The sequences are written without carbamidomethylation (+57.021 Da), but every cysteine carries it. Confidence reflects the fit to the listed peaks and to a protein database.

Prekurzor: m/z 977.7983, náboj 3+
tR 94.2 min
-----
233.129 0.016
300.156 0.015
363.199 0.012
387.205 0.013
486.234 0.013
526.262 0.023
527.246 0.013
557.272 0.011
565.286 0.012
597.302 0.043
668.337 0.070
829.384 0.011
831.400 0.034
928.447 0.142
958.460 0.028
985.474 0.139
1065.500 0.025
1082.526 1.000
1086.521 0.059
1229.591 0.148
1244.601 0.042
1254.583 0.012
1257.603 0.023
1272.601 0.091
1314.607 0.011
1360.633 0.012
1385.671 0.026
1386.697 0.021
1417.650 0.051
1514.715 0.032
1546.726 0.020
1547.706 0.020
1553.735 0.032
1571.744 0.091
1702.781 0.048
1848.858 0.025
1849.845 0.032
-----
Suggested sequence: SGLGTEYLHQWIEGMFPGPYAAYSTR (99%)
Modified residues: none
Elemental formula: C135H191N33O39S
Calculated mass: 2930.3698 Da
Matched intensity: 93%
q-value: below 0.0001
Protein: Uncharacterized protein (SMACR_00871, A0A8S9A7H8)
Residues: 203-228
Observed mass: 2930.373 Da
Annotated peaks:
- 300.156: int(IEG)
- 363.199: y3
- 486.234: int(WIEG)
- 526.262: y4
- 527.246: b6-H2O
- 557.272: int(QWIE)
- 565.286: int(LHQW)
- 597.302: y5
- 668.337: y6
- 831.400: y7
- 928.447: y8
- 958.460: b9
- 985.474: y9
- 1065.500: y10-NH3
- 1082.526: y10
- 1086.521: b10
- 1229.591: y11
- 1244.601: a11
- 1254.583: b11-H2O
- 1272.601: b11
- 1360.633: y12
- 1385.671: b12
- 1417.650: y13
- 1514.715: b13
- 1553.735: b14-H2O
- 1571.744: b14
- 1702.781: b15
- 1849.845: b16

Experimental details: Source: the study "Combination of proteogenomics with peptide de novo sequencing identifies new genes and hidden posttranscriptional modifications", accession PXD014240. The origin of the sample is Sordaria macrospora. The protease used was trypsin.